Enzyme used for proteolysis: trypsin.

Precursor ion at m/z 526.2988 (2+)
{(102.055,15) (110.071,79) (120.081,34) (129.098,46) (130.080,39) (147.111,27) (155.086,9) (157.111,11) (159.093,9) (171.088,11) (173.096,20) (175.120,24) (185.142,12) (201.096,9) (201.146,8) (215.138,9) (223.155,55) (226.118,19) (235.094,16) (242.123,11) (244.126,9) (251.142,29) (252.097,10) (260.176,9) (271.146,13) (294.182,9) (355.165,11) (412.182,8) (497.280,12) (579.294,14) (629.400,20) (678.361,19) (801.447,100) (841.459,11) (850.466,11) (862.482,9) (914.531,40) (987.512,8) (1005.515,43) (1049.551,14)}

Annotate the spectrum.
801.447 y7; 110.071 immonium H; 223.155 a2; 914.531 y8; 175.120 y1; 629.400 y5; 102.055 immonium E

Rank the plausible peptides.
HIGDLVLER (very high, 98%)

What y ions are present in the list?
y1, y5, y7 and y8.